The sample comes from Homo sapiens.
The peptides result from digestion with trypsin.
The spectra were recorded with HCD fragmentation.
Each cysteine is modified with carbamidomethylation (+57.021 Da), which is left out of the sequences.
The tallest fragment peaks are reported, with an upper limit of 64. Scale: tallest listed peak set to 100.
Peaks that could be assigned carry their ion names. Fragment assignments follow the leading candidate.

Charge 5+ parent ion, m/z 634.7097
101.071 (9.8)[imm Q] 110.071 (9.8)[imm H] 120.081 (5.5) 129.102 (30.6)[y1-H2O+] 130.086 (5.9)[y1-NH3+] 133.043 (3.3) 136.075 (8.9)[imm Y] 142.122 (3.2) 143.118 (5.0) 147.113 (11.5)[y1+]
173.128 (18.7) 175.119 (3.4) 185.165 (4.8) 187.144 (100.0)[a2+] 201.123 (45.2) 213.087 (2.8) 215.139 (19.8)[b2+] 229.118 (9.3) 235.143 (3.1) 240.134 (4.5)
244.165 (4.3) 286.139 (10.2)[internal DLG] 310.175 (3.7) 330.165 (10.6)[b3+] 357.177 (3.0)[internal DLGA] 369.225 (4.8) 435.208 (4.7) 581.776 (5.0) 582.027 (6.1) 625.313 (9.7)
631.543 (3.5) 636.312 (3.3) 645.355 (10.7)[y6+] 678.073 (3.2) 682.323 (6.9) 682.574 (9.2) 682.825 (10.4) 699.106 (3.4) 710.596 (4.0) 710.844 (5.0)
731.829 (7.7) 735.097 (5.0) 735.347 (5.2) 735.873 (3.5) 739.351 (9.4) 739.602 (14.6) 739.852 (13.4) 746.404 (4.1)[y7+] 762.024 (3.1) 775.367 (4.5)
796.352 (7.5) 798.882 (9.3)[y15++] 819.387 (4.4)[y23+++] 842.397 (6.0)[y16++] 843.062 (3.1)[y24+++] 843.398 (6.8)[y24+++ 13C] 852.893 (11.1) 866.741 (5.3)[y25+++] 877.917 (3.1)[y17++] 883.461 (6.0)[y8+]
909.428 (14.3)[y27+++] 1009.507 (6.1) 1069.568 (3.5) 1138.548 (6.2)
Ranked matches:
* TIDLGAAAHYTGDKASPDQNASTHTPQSSVK with an M+1 precursor, 0.90
Mods: none
Chemical formula: C133H210N40O50
Monoisotopic mass: 3167.5119 Da
Intensity explained: 50%
Bond coverage: 13 of 30
Source protein: Clathrin interactor 1 (CLINT1, Q14677)
Position in protein: 284-314
Order taken from the database: T1-I2, G5-A6, H9-K14, P17-T23, P26-V30